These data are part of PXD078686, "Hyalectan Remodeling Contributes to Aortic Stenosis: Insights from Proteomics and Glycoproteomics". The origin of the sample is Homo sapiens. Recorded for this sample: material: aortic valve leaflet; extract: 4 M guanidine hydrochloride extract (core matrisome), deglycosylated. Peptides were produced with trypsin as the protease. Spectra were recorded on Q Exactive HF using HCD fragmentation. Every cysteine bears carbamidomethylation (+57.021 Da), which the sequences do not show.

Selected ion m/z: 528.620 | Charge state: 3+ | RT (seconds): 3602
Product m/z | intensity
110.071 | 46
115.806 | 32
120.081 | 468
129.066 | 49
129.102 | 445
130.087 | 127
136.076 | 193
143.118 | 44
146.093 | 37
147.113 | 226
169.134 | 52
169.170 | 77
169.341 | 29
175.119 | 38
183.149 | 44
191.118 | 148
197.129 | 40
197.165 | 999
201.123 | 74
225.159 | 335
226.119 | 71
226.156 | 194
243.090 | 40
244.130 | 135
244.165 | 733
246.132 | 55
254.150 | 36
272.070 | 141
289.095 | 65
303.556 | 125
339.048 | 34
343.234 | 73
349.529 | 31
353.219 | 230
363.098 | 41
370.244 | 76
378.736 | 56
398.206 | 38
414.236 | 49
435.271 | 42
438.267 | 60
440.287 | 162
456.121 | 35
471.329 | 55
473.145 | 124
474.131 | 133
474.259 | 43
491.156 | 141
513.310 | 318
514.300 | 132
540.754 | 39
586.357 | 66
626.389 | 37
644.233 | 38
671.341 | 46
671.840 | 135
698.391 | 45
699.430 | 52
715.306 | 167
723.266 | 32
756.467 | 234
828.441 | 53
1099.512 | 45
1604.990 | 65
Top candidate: [+26.0157]-VVQCSDLGLDKVPK - 90%
Modified residues: an acetaldehyde adduct on the N-terminus; Calculated monoisotopic mass: 1582.8389 Da; Cleavages seen: 10 of 13; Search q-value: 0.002; Protein's organism: Homo sapiens; Neutral mass: 1582.838 Da; Residues whose order the peaks leave open: V1-V2, C4-D6
Explained peaks: 147.113: y1, 244.165: y2, 343.234: y3, 471.329: y4, 586.357: y5, 699.430: y6, 756.467: y7, 378.736: y7++, 435.271: y8++, 225.159: b2, 353.219: b3, 715.306: b6, 129.102: y1-H2O, 130.087: y1-NH3, 226.156: y2-H2O, 671.341: y12-H2O++, 671.840: y12-NH3++, 197.165: a2, 169.134: int(VP-CO), 197.129: int(VP), 244.130: int(DK), 289.095: int(QC), 363.098: int(CSD), 414.236: int(GLDK), 491.156: int(QCSD)